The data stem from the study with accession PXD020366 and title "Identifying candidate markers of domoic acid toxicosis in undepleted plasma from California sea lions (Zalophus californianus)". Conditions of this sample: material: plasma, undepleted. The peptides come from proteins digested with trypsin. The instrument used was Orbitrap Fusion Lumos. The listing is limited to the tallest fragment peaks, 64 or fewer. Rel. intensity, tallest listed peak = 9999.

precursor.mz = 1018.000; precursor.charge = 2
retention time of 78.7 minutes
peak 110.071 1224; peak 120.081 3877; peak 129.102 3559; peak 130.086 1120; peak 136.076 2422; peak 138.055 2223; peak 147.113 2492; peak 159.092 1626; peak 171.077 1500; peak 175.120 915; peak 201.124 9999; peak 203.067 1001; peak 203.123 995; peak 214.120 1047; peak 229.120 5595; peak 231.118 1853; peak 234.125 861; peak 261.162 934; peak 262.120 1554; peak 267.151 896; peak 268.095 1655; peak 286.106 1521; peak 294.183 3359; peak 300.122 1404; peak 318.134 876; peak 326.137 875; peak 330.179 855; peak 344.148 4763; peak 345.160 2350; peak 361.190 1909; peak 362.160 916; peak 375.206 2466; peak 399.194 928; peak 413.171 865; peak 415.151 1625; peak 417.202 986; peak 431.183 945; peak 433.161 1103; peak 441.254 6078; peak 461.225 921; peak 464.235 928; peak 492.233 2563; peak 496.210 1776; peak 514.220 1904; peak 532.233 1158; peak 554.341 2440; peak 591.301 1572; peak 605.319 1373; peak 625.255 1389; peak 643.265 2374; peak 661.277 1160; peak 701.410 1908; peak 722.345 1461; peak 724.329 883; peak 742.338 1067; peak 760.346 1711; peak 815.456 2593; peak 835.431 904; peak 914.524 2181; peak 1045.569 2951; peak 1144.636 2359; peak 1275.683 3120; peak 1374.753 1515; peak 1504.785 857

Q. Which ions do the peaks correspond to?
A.
a2: 201.124
y3: 441.254
b2: 229.120
b3: 344.148
immonium F: 120.081
y1-H2O: 129.102
y2: 294.183
y10: 1275.683
y8: 1045.569
y6: 815.456
int(MVNF): 492.233
y1: 147.113
int(NFI): 375.206
y4: 554.341
b6-H2O: 643.265
y9: 1144.636
y7: 914.524
int(VNF): 361.190
y5: 701.410
b5-H2O: 514.220
int(VM): 231.118
b7: 760.346
int(NF): 262.120
y11: 1374.753
int(STE-H2O): 300.122
b6: 661.277
b5: 532.233
y1-NH3: 130.086
int(DSTE): 433.161
b7-H2O: 742.338
int(VN): 214.120
int(DS): 203.067
int(VM-CO): 203.123
int(LDST): 417.202
b4: 431.183
int(FI): 261.162
int(MVM): 362.160
int(STE): 318.134
b3-H2O: 326.137
b4-H2O: 413.171
int(NF-CO): 234.125

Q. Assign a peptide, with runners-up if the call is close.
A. DLDSTEVMVMVNFIFFK
Confidence in the match: 0.99

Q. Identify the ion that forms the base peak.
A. m/z 201.124: a2, the first 2 residues (DL), charge 1+, minus CO.

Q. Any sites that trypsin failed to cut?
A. Missed sites: 0.

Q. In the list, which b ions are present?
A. b2, b3, b4, b5, b6 and b7.

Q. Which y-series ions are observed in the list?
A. y1, y2, y3, y4, y5, y6, y7, y8, y9, y10 and y11.